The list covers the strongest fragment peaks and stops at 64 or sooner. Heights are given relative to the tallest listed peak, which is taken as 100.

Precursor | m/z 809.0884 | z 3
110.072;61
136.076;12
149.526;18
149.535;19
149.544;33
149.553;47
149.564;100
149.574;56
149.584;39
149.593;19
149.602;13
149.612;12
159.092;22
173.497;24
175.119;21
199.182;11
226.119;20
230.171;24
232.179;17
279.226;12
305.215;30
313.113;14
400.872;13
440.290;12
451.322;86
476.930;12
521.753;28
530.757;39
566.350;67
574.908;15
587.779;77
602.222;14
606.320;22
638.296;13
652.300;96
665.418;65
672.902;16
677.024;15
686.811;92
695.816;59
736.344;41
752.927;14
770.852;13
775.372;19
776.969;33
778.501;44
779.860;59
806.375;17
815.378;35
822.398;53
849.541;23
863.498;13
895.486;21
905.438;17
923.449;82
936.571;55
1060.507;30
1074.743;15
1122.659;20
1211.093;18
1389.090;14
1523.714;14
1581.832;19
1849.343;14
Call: (+304.21)-WDSETHNESVSALVDK(+304.21)
Confidence: very high, 99%
Other possibilities: none found
Modifications: a TMTpro tag on the N-terminus and a TMTpro tag on K16 | Elemental formula: C93[13C]14H167N23[15N]4O36 | Calculated monoisotopic mass: 2424.2418 Da | Error: +0.6 ppm | Intensity explained: 58% | Cleavages seen: 13 of 15 | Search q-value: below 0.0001 | Source protein: Condensin complex subunit 2 (Ncaph, Q8C156) | Protein's organism: Mus musculus | Neutral mass: 2424.243 Da | Order not fixed by the main ion series: W1-D2, S3-E4
Marked peaks: 451.322 [y1+] | 566.350 [y2+] | 665.418 [y3+] | 778.501 [y4+] | 849.541 [y5+] | 936.571 [y6+] | 606.320 [b2+] | 822.398 [b4+] | 923.449 [b5+] | 1060.507 [b6+] | 530.757 [b6++] | 587.779 [b7++] | 652.300 [b8++] | 695.816 [b9++] | 905.438 [b5-H2O+] | 521.753 [b6-H2O++] | 686.811 [b9-H2O++] | 736.344 [b10-H2O++] | 779.860 [b11-H2O++] | 815.378 [b12-H2O++] | 110.072 [imm. H] | 159.092 [imm. W] | 305.215 [tag ion]

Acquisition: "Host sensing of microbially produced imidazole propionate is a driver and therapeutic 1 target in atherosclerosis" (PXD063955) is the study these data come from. Sample origin: Mus musculus. The protein sample was treated with trypsin for digestion. Peptides were fragmented with HCD and the spectra were recorded on Orbitrap Fusion.